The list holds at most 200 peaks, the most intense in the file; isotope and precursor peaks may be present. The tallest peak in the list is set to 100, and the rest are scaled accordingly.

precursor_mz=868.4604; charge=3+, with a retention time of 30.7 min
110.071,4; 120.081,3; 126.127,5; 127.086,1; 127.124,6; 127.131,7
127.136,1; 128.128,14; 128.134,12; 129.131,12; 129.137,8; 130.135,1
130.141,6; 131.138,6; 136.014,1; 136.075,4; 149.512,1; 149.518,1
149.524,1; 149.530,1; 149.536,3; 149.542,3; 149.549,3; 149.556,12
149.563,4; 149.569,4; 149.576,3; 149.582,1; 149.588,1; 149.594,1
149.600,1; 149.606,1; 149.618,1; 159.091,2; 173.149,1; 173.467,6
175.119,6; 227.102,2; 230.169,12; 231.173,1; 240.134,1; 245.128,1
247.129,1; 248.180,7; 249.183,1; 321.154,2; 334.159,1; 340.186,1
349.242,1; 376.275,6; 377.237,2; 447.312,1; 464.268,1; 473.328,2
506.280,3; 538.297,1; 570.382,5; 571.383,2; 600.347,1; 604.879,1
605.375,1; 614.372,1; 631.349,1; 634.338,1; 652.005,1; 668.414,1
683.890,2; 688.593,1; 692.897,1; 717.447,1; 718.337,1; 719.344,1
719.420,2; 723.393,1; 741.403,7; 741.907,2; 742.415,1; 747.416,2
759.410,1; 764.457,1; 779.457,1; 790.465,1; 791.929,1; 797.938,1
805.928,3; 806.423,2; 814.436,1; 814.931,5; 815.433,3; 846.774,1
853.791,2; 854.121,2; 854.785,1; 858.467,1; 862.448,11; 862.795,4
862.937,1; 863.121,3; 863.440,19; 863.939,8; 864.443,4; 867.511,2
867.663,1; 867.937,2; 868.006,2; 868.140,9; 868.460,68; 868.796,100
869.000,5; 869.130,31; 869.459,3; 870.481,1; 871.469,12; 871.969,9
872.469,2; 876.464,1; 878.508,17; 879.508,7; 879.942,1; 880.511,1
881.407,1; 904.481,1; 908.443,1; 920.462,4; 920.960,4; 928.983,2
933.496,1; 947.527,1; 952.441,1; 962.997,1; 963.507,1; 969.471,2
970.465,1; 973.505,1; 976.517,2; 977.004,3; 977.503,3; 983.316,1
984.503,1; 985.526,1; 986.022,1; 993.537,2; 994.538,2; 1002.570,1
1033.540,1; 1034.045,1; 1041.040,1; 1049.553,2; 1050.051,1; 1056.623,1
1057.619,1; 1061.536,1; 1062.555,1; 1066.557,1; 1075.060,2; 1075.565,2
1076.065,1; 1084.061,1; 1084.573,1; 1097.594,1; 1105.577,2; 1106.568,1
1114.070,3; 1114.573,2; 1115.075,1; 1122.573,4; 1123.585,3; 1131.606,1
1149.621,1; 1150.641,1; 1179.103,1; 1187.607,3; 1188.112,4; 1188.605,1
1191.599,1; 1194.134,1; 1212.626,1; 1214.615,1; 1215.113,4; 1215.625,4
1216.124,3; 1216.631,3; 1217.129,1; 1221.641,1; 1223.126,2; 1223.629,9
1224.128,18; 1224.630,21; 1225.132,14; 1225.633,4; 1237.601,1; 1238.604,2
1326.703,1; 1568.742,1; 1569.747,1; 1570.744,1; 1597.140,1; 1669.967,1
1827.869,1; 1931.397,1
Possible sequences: {"(tmt)-FEQLDFK(tmt)DEN(deam)NLLTVYR": "99%"}
Matched intensity: 63%
From protein: Importin N-terminal domain-containing protein (CTHT_0011710, G0S0Y8)
Protein positions: 494-510
Observed mass: 2602.359 Da
Residues whose order the peaks leave open: V15-Y16
Peak annotations:
| m/z | ion |
|---|---|
| 120.081 | F immonium |
| 126.127 | reporter ion |
| 127.124 | reporter ion |
| 127.131 | reporter ion |
| 127.136 | reporter ion |
| 128.128 | reporter ion |
| 128.134 | reporter ion |
| 129.131 | reporter ion |
| 129.137 | reporter ion |
| 130.135 | reporter ion |
| 130.141 | reporter ion |
| 131.138 | reporter ion |
| 136.075 | Y immonium |
| 175.119 | y_1 |
| 230.169 | tag ion |
| 231.173 | tag ion 13C |
| 321.154 | y_2-NH3 |
| 349.242 | a_1 |
| 377.237 | b_1 |
| 506.280 | b_2 |
| 538.297 | y_4 |
| 634.338 | b_3 |
| 683.890 | b_7^2+ |
| 741.403 | b_8^2+ |
| 741.907 | b_8^2+ 13C |
| 742.415 | b_8^2+ 13C2 |
| 747.416 | b_4 |
| 764.457 | y_6 |
| 797.938 | y_11^2+ |
| 805.928 | b_9^2+ |
| 806.423 | b_9^2+ 13C |
| 862.448 | b_5 |
| 862.795 | p-NH3^3+ |
| 863.440 | b_10^2+ |
| 863.939 | b_10^2+ 13C |
| 864.443 | b_10^2+ 13C2 |
| 868.460 | p^3+ |
| 868.796 | p^3+ 13C |
| 869.130 | p^3+ 13C2 |
| 869.459 | p^3+ 13C3 |
| 871.469 | y_12^2+ |
| 871.969 | y_12^2+ 13C |
| 872.469 | y_12^2+ 13C2 |
| 878.508 | y_7 |
| 879.508 | y_7 13C |
| 880.511 | y_7 13C2 |
| 920.462 | b_11^2+ |
| 920.960 | b_11^2+ 13C |
| 928.983 | y_13^2+ |
| 976.517 | y_8-NH3 |
| 977.004 | b_12^2+ |
| 977.503 | b_12^2+ 13C |
| 985.526 | y_14^2+ |
| 986.022 | y_14^2+ 13C |
| 993.537 | y_8 |
| 994.538 | y_8 13C |
| 1033.540 | b_13^2+ |
| 1034.045 | b_13^2+ 13C |
| 1041.040 | y_15-NH3^2+ |
| 1049.553 | y_15^2+ |
| 1050.051 | y_15^2+ 13C |
| 1075.060 | b_14-H2O^2+ |
| 1075.565 | b_14-H2O^2+ 13C |
| 1076.065 | b_14-H2O^2+ 13C2 |
| 1084.061 | b_14^2+ |
| 1114.070 | y_16^2+ |
| 1114.573 | y_16^2+ 13C |
| 1115.075 | y_16^2+ 13C2 |
| 1122.573 | y_9 |
| 1123.585 | y_9 13C |
| 1237.601 | y_10 |
| 1238.604 | y_10 13C |

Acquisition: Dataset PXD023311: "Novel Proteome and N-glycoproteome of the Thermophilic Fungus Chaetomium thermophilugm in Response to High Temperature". The specimen is from Thermochaetoides thermophila. The study asks how the thermophilic fungus Chaetomium thermophilum adapts to high temperature. Mycelia grown for 3 days at the minimum, optimum and maximum growth temperatures (30, 50 and 55 °C) were compared by TMT-labelled quantitative proteomics and HILIC-enriched N-glycoproteomics. Recorded for this sample: strain: CGMCC 3.17990; material: mycelium; medium: CCM medium; time: 3 days growth; temperature: 30, 50 and 55 °C mixed in one TMT set; fraction: 17. Proteins were cut into peptides with trypsin. Precursors were fragmented using HCD; instrument: Q Exactive Plus.